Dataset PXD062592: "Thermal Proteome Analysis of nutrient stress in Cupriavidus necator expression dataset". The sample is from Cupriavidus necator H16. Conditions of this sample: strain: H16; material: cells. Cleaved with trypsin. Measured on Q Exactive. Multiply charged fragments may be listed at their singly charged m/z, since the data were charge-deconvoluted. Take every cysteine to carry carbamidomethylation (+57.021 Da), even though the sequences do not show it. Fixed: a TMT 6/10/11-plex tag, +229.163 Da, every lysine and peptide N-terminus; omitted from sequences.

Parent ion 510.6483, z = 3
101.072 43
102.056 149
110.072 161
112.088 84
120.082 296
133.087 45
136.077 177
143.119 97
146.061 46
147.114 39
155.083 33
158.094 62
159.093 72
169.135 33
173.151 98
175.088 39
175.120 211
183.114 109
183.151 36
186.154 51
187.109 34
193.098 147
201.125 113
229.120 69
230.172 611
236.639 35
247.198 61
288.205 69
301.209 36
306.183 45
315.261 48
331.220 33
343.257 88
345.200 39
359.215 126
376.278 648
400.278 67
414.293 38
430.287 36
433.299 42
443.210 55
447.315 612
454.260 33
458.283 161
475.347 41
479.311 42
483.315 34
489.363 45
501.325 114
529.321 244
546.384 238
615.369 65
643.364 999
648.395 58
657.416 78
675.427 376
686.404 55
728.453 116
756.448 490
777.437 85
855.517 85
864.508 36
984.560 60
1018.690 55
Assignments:
| m/z | ion |
|---|---|
| 376.278 | y1 +K |
| 447.315 | y2 +A |
| 546.384 | y3 +V |
| 675.427 | y4 +E |
| 359.215 | b1 +E |
| 458.283 | b2 +V |
| 529.321 | b3 +A |
| 643.364 | b4 +N |
| 756.448 | b5 +L |
| 855.517 | b6 +V |
| 984.560 | b7 +E |
| 657.416 | y4-H2O |
| 331.220 | a1 |
| 430.287 | a2 |
| 501.325 | a3 |
| 615.369 | a4 |
| 728.453 | a5 |
| 201.125 | internal VE-CO |
| 229.120 | internal VE |
| 102.056 | imm(E) |
| 230.172 | tag ion |
What it could be: {"EVANLVEVAK": "99%"}
PTMs: only the fixed ones
Chemical formula: C63[13C]8H122N14[15N]2O20
Calculated monoisotopic mass: 1528.9230 Da
Share of listed intensity explained: 64%
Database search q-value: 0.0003
From protein: Succinate dehydrogenase flavoprotein subunit (sdhA, Q0K8F9)
Species: Cupriavidus necator
Precursor neutral mass: 1528.923 Da
Specificity: one end was not made by the enzyme